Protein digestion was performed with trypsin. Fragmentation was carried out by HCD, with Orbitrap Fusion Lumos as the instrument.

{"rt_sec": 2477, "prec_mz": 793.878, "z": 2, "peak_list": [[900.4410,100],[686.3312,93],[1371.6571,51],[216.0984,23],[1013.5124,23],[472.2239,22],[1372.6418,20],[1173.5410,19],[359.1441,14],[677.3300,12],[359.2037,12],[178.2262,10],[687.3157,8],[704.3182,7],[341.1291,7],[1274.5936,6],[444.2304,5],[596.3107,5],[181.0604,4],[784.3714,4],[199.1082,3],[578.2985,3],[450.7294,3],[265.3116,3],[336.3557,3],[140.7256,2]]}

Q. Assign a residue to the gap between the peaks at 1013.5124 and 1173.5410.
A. Observed 160.0286, residue mass 160.0306, matched to cysteine (C) with carbamidomethylation.

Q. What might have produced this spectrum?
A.
#1 SQPTC(cam)LPVC(cam)GQPSR | firm, 99%

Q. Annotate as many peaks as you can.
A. y8 at 900.4410, y12^2 at 686.3312, y12 at 1371.6571, b2 at 216.0984, y9 at 1013.5124, int. PTC(cam)L at 472.2239, y10 at 1173.5410, y12-H2O^2 at 677.3300, y3 at 359.2037, b6 at 687.3157, y6 at 704.3182, y11 at 1274.5936, b7 at 784.3714, int. PT at 199.1082, y8^2 at 450.7294

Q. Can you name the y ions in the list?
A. y3, y6, y8, y9, y10, y11 and y12.

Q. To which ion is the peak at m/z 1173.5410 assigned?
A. Ion: y10. m/z: 1173.5410. Corresponds to the last 10 residues (CLPVCGQPSR), charge 1+.